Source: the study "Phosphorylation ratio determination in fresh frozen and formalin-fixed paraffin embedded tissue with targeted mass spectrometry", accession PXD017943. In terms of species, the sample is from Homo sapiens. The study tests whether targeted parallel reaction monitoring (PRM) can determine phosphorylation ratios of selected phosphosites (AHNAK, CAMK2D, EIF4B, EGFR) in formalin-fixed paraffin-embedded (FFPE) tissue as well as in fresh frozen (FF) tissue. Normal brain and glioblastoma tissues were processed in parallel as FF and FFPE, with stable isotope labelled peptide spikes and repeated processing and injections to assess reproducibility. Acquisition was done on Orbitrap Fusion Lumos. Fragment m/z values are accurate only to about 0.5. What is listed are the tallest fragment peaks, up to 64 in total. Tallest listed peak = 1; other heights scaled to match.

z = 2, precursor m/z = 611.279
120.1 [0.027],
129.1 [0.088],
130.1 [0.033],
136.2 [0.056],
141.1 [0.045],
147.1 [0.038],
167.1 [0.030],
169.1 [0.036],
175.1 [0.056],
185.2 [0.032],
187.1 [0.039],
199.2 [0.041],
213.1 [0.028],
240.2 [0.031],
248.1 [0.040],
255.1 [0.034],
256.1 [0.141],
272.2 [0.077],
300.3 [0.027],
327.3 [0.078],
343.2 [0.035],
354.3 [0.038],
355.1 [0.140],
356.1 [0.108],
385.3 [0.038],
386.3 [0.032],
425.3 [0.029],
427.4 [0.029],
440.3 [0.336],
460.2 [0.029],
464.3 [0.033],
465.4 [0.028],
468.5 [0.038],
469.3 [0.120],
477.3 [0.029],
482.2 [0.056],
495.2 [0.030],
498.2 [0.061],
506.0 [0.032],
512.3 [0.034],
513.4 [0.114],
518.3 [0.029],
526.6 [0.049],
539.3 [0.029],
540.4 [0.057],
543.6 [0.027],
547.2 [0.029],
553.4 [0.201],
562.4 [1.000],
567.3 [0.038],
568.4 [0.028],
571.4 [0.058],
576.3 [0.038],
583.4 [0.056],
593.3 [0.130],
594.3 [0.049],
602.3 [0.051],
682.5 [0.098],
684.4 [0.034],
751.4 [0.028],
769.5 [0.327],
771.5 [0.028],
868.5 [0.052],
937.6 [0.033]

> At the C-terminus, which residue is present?
Arginine, i.e. R.

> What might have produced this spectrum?
ADS(ph)VSELPAPR
Est. probability: 0.99
Competing matches: none

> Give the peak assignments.
ion	m/z
b2-H2O+	169.1
y1+	175.1
b2+	187.1
b3-H3PO4+	256.1
y2+	272.2
b4-H3PO4+	355.1
y7++	385.3
y4+	440.3
y9-H3PO4++	469.3
b5+	540.4
y5+	553.4
precursor-H3PO4++	562.4
b6-H3PO4+	571.4
y6+	682.5
b7-H3PO4+	684.4
y7-H2O+	751.4
y7+	769.5
y8+	868.5
y9-H3PO4+	937.6

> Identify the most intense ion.
The peak at m/z 562.4 is assigned to precursor-H3PO4++, which represents the whole peptide after loss of phosphoric acid.

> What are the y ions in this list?
y1, y2, y4, y5, y6, y7 and y8.

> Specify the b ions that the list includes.
b2 and b5.

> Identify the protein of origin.
Choline O-acetyltransferase (CHAT, P28329), residues 471 to 481.